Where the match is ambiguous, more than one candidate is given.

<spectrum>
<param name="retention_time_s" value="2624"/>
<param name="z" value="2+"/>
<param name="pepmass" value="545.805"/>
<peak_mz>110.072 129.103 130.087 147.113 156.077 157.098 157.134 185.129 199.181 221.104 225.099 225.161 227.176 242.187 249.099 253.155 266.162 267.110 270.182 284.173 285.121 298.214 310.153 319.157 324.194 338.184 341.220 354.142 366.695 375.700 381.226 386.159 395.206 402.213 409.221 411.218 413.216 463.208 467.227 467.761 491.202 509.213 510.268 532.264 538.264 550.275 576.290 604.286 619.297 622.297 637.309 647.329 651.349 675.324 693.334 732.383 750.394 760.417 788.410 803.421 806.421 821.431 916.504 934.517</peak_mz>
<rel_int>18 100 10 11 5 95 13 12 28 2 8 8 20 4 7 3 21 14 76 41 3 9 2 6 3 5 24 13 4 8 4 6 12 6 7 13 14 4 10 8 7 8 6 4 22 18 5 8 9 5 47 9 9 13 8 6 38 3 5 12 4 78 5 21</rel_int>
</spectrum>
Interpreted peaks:
y1 +K	147.113
y2 +H	284.173
y3 +E	413.216
y4 +H	550.275
y5 +S	637.309
y5²⁺	319.157
y6 +L	750.394
y6²⁺	375.700
y7 +A	821.431
y7²⁺	411.218
y8 +L	934.517
y8²⁺	467.761
b1 +[+43.0058]-L	157.098
b2 +L	270.182
b3 +A	341.220
y1-NH3	130.087
y2-H2O	266.162
y3-H2O	395.206
y4-H2O	532.264
y5-H2O	619.297
y5-H2O²⁺	310.153
y6-H2O	732.383
y6-H2O²⁺	366.695
y7-H2O	803.421
y7-H2O²⁺	402.213
y8-H2O	916.504
a1	129.103
a2	242.187
int LA-CO	157.134
int LA	185.129
int SH	225.099
int HE-H2O	249.099
int HE	267.110
int LAL	298.214
int LSH	338.184
int SHE	354.142
int ALSH	409.221
int LSHE	467.227
int SHEH	491.202
immonium H	110.072
Suggested sequence: [+43.0058]-LLALSHEHK
Assignment confidence: 99%
PTMs: carbamylation on the N-terminus
Calculated mass: 1089.5931 Da
Share of listed intensity explained: 81%
Cleavages seen: 8 of 8
From protein: Myomesin-1 (MYOM1, P52179)
Precursor neutral mass: 1089.595 Da

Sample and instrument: The sample comes from Homo sapiens. Recorded for this sample: clinical group: histologically normal; time: adult; material: heart; extract: basic reversed-phase peptide fractionation; method: basic reversed-phase fractionation, LTQ Orbitrap Velos; fraction: 22. Proteolysis: trypsin. How were the ions fragmented? By HCD.